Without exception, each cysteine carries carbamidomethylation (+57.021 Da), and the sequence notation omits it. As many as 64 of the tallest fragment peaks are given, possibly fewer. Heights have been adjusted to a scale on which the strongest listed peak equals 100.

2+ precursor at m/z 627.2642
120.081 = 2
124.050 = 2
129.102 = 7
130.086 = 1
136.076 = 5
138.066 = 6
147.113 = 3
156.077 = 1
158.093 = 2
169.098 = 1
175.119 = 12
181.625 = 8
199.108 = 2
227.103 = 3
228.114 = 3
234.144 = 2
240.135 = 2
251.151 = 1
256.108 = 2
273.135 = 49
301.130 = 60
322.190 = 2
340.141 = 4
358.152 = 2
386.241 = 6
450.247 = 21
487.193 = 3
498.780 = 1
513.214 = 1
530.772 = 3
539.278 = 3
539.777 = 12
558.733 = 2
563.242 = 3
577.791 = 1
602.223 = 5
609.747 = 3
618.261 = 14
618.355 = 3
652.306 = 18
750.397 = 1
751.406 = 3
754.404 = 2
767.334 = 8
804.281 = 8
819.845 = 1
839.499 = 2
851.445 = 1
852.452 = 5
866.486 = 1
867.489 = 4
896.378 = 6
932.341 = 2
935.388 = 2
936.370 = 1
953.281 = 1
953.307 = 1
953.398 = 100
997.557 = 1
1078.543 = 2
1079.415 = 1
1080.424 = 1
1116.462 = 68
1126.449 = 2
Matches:
1. HYGEDSDQFR	firm, 99%
Molecular formula: C53H72N16O20; Theoretical neutral mass: 1252.5109 Da; Intensity explained: 78%; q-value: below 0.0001; Residues whose order the peaks leave open: S6-D7
Annotated peaks:
175.119,y1
322.190,y2
450.247,y3
652.306,y5
767.334,y6
896.378,y7
953.398,y8
1116.462,y9
558.733,y9++
301.130,b2
358.152,b3
487.193,b4
602.223,b5
804.281,b7
932.341,b8
1079.415,b9
158.093,y1-NH3
935.388,y8-H2O
936.370,y8-NH3
340.141,b3-H2O
273.135,a2
618.261,prec-H2O++
120.081,immonium F
136.076,immonium Y
1080.424,b9 M+1

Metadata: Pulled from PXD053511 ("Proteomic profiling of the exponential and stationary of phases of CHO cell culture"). This one is from Cricetulus griseus. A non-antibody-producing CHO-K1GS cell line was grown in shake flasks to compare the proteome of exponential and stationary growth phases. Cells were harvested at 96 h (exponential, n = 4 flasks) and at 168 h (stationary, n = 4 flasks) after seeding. The sample was digested using trypsin. The measurements used Orbitrap Eclipse as the mass spectrometer and HCD for fragmentation.